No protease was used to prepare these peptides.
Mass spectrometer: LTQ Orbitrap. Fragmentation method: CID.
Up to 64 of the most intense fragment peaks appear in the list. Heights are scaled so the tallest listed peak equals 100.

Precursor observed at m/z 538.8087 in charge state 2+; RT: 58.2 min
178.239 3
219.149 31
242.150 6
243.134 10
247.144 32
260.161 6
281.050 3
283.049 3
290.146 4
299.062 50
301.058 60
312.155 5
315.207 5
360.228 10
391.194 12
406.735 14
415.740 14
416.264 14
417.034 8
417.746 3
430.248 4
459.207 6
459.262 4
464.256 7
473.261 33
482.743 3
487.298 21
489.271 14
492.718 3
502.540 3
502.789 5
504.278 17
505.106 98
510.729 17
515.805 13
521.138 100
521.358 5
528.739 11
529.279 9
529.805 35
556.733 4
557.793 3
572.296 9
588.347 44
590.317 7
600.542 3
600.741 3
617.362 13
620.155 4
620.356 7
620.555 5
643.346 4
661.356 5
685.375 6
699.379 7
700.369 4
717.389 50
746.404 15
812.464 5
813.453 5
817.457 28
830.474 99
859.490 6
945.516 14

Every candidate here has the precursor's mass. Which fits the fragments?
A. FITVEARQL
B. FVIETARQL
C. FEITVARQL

Chosen: B (FVIETARQL).

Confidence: 0.99
Matched peaks: 830.474 = y7 | 717.389 = y6 | 588.347 = y5 | 529.805 = p-H2O++ | 473.261 = b8++ | 247.144 = b2 | 219.149 = a2 | 817.457 = b7 | 487.298 = y4 | 415.740 = y7++ | 416.264 = y3 | 406.735 = y7-H2O++ | 489.271 = b4 | 945.516 = b8 | 360.228 = b3 | 243.134 = y2-NH3 | 590.317 = b5 | 464.256 = b8-H2O++ | 699.379 = y6-H2O | 260.161 = y2 | 242.150 = y2-H2O | 661.356 = b6 | 813.453 = y7-NH3 | 812.464 = y7-H2O | 643.346 = b6-H2O | 700.369 = y6-NH3